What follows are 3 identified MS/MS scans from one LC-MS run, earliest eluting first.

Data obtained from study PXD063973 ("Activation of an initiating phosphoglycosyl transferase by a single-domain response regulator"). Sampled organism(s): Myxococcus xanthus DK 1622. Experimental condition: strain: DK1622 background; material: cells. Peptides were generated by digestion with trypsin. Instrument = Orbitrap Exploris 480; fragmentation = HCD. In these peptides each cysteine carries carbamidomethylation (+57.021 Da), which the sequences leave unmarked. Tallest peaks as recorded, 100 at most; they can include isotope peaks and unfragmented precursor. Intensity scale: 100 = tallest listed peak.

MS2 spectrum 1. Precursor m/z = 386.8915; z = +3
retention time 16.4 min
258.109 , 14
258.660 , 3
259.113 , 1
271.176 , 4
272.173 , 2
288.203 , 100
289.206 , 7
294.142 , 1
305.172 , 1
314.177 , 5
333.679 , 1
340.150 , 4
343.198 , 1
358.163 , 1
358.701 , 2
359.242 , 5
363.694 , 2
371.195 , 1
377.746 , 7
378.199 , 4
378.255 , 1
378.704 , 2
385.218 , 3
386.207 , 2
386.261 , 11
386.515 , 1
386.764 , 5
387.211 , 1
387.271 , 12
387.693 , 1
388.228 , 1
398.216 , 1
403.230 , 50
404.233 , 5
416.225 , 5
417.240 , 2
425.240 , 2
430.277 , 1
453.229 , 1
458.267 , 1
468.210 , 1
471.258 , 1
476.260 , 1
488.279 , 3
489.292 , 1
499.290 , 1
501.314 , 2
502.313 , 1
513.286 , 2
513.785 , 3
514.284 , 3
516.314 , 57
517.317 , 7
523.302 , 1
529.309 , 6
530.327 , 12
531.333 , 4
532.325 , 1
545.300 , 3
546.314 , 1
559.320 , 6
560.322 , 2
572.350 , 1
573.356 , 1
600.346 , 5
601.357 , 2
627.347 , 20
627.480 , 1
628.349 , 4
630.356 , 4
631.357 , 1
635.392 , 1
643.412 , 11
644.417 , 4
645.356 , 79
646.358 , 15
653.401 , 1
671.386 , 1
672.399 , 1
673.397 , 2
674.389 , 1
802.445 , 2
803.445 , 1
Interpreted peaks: {"359.242": "y3 +LAR", "488.279": "y4 +E", "559.320": "y5 +A", "630.356": "y6 +A", "416.225": "b4", "529.309": "b5 +L", "600.346": "b6 +A", "671.386": "b7 +A", "471.258": "y4-NH3", "398.216": "b4-H2O", "388.228": "a4", "501.314": "a5", "572.350": "a6", "502.313": "a5 isotope", "560.322": "y5 isotope", "573.356": "a6 isotope", "631.357": "y6 isotope"}
Suggested sequence: RASTLAAELAR (confidence 0.90)
Observed mass: 1157.653 Da

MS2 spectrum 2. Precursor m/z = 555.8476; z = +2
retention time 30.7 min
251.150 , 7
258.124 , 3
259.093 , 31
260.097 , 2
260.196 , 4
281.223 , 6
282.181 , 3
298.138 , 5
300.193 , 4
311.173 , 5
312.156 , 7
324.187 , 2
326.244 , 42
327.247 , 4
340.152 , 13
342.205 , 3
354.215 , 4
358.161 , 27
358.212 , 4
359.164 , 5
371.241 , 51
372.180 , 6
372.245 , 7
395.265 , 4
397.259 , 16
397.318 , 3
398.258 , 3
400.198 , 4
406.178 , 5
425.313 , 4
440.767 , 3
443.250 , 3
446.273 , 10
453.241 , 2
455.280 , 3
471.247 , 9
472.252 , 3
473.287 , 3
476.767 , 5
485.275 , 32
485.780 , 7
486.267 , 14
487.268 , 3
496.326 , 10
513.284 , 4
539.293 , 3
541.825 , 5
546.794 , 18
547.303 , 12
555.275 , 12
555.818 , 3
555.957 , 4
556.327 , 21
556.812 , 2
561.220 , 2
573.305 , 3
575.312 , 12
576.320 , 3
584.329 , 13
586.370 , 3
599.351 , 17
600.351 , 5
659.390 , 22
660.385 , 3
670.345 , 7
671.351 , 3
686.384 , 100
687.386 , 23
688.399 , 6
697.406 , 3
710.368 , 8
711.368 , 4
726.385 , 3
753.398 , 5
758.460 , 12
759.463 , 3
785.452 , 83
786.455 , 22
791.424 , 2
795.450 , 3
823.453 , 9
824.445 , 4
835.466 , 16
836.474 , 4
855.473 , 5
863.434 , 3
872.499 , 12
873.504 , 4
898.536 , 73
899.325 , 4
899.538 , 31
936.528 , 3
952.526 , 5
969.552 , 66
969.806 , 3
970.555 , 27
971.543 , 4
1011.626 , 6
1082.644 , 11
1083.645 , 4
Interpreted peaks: {"371.241": "y3 +PVR", "486.267": "y4 +D", "599.351": "y5 +L", "686.384": "y6 +S", "785.452": "y7 +V", "898.536": "y8 +L", "1011.626": "y9 +L", "326.244": "b3 +VLL", "425.313": "b4 +V", "354.215": "y3-NH3", "440.767": "y8-H2O^2+", "397.318": "a4", "282.181": "int LVS-H2O", "300.193": "int LVS", "312.156": "int DPV", "327.247": "b3 isotope", "372.245": "y3 isotope", "487.268": "y4 isotope", "600.351": "y5 isotope", "687.386": "y6 isotope", "786.455": "y7 isotope", "899.538": "y8 isotope"}
Suggested sequence: VLLVSLDPVR (confidence 0.99)
Observed mass: 1109.681 Da
Probably mixed in: LIEEVLPNVYVHLK (3+, m/z 555.99): y2 260.196, y3 397.259, y4 496.326, b5 584.329, y5 659.390, y6 758.460, y7 872.499, y8 969.552

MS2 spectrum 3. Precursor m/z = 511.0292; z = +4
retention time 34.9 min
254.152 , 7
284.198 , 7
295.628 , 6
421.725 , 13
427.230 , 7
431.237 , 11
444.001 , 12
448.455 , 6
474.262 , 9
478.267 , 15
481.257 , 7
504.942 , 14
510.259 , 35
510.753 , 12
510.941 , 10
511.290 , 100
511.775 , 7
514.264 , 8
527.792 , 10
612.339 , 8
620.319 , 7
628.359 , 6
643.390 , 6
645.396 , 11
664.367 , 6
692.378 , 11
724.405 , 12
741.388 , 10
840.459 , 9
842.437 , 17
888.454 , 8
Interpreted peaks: {"612.339": "y6", "741.388": "y7 +E", "842.437": "y8 +T", "421.725": "y8^2+", "478.267": "y9^2+ +L", "527.792": "y10^2+ +V", "474.262": "y18^4+", "888.454": "b8", "840.459": "b15^2+", "481.257": "y5-H2O"}
Suggested sequence: FPGKDTLEVVLTELHAGSK (confidence 0.90)
Observed mass: 2040.088 Da